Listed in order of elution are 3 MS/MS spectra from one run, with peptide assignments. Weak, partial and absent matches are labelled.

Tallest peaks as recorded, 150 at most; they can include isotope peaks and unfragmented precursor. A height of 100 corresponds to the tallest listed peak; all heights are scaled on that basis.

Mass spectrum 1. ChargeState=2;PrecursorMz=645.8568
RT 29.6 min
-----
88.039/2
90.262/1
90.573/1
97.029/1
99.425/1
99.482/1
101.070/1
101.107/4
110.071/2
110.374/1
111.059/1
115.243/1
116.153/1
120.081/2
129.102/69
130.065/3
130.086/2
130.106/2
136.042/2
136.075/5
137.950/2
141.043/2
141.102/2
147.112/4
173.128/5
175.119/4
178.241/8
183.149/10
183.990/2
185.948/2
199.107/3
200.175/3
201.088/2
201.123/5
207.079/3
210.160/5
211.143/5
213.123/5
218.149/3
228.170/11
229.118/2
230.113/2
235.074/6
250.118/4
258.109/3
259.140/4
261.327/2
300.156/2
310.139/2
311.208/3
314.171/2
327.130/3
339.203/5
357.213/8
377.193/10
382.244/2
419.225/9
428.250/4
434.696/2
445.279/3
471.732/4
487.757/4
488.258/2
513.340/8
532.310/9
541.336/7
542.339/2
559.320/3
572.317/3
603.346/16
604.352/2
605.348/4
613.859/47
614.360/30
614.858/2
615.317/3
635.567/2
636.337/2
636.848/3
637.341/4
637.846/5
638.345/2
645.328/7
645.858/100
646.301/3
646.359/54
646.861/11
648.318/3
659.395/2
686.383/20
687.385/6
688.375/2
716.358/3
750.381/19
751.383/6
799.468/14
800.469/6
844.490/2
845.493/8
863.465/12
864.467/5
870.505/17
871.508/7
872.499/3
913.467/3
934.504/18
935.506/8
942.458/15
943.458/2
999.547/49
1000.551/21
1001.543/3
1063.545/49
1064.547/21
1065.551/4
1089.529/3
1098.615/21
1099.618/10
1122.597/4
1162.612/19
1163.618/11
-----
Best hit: KVEAIM(+15.99)AIE(+14.02)TR
Probability: 0.90
Peak identities:
- 101.11: a1
- 175.12: y1
- 200.18: a2
- 210.16: b2-H2O
- 211.14: b2-NH3
- 228.17: b2
- 259.14: y2-NH3
- 300.16: int. VEA
- 314.17: int. EAI
- 339.20: b3-H2O
- 357.21: b3
- 419.23: y3
- 428.25: b4
- 513.34: a5
- 532.31: y4
- 541.34: b5
- 542.34: b5 M+1
- 603.35: y5
- 604.35: y5 M+1
- 613.86: precursor-CH4SO²⁺
- 614.36: precursor-CH4SO²⁺ M+1
- 614.86: precursor-CH4SO²⁺ M+2
- 636.85: precursor-H2O²⁺
- 637.34: precursor-NH3²⁺
- 637.85: precursor-NH3²⁺ M+1
- 638.35: precursor-NH3²⁺ M+2
- 645.86: precursor²⁺
- 646.36: precursor²⁺ M+1
- 646.86: precursor²⁺ M+2
- 686.38: y6-CH4SO
- 687.39: y6-CH4SO M+1
- 688.38: b6
- 750.38: y6
- 751.38: y6 M+1
- 799.47: y7-CH4SO
- 800.47: y7-CH4SO M+1
- 863.47: y7
- 864.47: y7 M+1
- 870.51: y8-CH4SO
- 871.51: y8-CH4SO M+1
- 872.50: b8
- 934.50: y8
- 935.51: y8 M+1
- 999.55: y9-CH4SO
- 1000.55: y9-CH4SO M+1
- 1063.55: y9
- 1064.55: y9 M+1
- 1065.55: y9 M+2
- 1098.62: y10-CH4SO
- 1099.62: y10-CH4SO M+1
- 1162.61: y10
- 1163.62: y10 M+1

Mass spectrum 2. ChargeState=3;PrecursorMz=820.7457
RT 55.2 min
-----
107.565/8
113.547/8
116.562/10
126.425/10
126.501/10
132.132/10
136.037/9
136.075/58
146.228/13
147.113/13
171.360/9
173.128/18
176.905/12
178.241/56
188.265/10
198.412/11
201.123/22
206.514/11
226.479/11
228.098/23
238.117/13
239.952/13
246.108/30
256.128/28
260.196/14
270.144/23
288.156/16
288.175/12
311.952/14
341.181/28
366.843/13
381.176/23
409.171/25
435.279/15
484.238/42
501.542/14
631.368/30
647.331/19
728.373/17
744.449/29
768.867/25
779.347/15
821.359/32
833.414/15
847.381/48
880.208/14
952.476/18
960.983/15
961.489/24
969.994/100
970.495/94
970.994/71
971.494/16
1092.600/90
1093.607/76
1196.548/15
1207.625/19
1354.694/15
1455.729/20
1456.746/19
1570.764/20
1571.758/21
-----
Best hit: unassigned

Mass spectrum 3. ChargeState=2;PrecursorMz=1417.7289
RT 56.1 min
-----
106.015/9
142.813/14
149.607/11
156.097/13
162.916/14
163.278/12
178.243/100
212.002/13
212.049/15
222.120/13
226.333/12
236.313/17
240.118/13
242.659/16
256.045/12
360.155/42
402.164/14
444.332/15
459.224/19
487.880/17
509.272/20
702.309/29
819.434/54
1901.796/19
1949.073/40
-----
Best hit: (+26.02)-FADVNEGQPVMQIGVLYKPNVFAGSK
Probability: 0.40
Other contenders: another sequence or form (0.60)
Peak identities:
- 360.16: b3
- 459.22: b4
- 509.27: y5
- 702.31: b6
- 819.43: y8

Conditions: The sample is from Prevotella intermedia ATCC 25611 = DSM 20706. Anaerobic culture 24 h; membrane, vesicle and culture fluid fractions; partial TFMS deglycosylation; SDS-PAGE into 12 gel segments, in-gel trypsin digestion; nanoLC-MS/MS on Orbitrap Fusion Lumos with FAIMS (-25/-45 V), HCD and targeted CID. Recorded for this sample: strain: ATCC 25611; medium: brain-heart infusion and tryptic soy broth with hemin, vitamin K and cysteine; time: 24 h growth. The enzyme used for digestion was trypsin. These are HCD spectra acquired on Orbitrap Fusion Lumos.